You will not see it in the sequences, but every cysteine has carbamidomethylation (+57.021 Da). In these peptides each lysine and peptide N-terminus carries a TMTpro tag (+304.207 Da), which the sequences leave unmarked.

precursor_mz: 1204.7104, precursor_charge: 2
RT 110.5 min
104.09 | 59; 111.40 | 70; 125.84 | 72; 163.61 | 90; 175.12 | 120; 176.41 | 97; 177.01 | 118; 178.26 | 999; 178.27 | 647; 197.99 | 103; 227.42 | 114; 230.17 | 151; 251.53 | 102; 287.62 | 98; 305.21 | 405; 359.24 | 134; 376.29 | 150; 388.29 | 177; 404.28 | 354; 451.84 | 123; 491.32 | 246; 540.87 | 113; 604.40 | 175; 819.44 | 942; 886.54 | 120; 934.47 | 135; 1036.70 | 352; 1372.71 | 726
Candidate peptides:
#1 VSLKPVIEDLSMELAR (almost certain, 99%)
Calculated monoisotopic mass: 2407.4006 Da; Precursor error: +2.4 ppm; Explained intensity: 55%; Neutral mass: 2407.406 Da; Stretches of unproven order: P5-E8, L10-E13, L14-A15
Peak identities: 819.44 [y7+], 1372.71 [y12+], 305.21 [whole tag], 404.28 [b1+], 1036.70 [b4+], 491.32 [b2+], 604.40 [b3+], 376.29 [a1+], 934.47 [y8+], 359.24 [y3+], 886.54 [b11-H2O++], 175.12 [y1+]

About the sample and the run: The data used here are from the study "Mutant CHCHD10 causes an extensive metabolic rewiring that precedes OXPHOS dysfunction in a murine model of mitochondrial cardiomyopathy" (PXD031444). Taxon: Mus musculus. Experimental condition: material: heart. The protease here was trypsin. MS/MS on Orbitrap Fusion Lumos, fragmentation by HCD.